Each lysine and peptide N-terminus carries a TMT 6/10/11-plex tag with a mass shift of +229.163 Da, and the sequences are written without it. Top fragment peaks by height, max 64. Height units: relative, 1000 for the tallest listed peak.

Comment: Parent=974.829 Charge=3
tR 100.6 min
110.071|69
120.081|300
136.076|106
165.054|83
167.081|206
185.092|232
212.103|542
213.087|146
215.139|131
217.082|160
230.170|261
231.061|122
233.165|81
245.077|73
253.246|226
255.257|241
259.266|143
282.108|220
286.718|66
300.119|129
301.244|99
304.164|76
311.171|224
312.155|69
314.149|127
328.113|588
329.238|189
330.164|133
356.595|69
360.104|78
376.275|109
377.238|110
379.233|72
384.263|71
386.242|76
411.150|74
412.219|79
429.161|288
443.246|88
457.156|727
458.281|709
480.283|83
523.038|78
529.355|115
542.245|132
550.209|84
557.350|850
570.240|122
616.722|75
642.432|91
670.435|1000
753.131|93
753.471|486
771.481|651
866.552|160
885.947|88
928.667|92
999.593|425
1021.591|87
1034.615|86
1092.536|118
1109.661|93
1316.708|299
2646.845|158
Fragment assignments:
  329.238 b1
  458.281 b2
  557.350 b3
  670.435 b4
  771.481 b5
  999.593 b7
  1316.708 b10
  753.471 b5-H2O
  866.552 b6-H2O
  301.244 a1
  529.355 a3
  167.081 int(PS-H2O)
  185.092 int(PS)
  212.103 int(PN)
  213.087 int(DP)
  215.139 int(IT)
  217.082 int(DT)
  231.061 int(DD)
  245.077 int(DE)
  282.108 int(DPS-H2O)
  300.119 int(DPS)
  311.171 int(PNV)
  312.155 int(VPD)
  328.113 int(PDD)
  330.164 int(TLD)
  360.104 int(DDE)
  412.219 int(TPNV)
  443.246 int(EVIT)
  457.156 int(PDDE)
  570.240 int(PDDEI)
  120.081 Imm-F
  136.076 Imm-Y
  230.170 intact tag
Interpretation: VEVITLDTTDPSFLTPNVPDDEIY, very likely
Chemical formula: C129[13C]4H205N26[15N]O46
Theoretical neutral mass: 2921.4637 Da
From protein: ATP-dependent Clp protease proteolytic subunit (KIW84_024125, A0A9D4YKP0)
Position in protein: 274-297
Measured neutral mass: 2921.465 Da
Stretches of unproven order: L6-D7, T8-D10, P11-Y24

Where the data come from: Sample organism: Lathyrus oleraceus subsp. oleraceus. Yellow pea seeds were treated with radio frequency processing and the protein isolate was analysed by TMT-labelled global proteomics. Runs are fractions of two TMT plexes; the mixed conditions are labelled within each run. Conditions of this sample: material: seed protein isolate. The protease used was trypsin. Acquisition instrument: Q Exactive.